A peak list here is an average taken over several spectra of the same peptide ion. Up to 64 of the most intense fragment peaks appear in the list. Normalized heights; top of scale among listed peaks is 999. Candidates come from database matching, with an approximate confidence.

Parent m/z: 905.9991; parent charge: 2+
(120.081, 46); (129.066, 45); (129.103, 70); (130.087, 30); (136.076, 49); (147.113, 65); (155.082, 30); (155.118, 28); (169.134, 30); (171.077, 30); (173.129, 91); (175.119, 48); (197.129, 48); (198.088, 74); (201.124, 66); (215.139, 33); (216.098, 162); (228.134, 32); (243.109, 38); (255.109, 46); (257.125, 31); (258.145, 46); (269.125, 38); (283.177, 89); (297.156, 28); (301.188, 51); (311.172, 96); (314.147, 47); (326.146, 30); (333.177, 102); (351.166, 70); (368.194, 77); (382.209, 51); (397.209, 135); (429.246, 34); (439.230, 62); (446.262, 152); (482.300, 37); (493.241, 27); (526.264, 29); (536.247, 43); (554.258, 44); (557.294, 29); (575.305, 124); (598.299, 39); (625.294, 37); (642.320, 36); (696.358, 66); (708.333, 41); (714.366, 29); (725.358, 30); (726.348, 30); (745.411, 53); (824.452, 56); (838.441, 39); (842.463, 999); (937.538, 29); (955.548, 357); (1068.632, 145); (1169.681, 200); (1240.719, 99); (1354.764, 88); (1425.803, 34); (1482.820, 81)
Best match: GASIGANATILPGIEIGEK
P(correct): 0.99
Close rivals: -
Mods: none | Chemical formula: C79H135N21O27 | Monoisotopic mass: 1809.9836 Da | Matched intensity: 80%
Fragment assignments:
b2 129.066
y1-H2O 129.103
y1-NH3 130.087
y1 147.113
internal-PG 155.082
internal-SI-CO 173.129
internal-TI-H2O 197.129
b3-H2O 198.088
internal-SI 201.124
internal-TI 215.139
b3 216.098
internal-GAN 243.109
internal-ANA 257.125
y2-H2O 258.145
b4-H2O 311.172
internal-GANA 314.147
y3 333.177
b5-H2O 368.194
internal-PGIE 397.209
b6-H2O 439.230
y4 446.262
b7-NH3 554.258
y5-H2O 557.294
y5 575.305
b8-NH3 625.294
b8 642.320
b9-H2O 725.358
b9-NH3 726.348
y7 745.411
y8-H2O 824.452
b10-H2O 838.441
y8 842.463
y9-H2O 937.538
y9 955.548
y10 1068.632
y11 1169.681
y12 1240.719
y13 1354.764
y14 1425.803
y15 1482.820

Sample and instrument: organism=Escherichia coli. Fragmentation: HCD.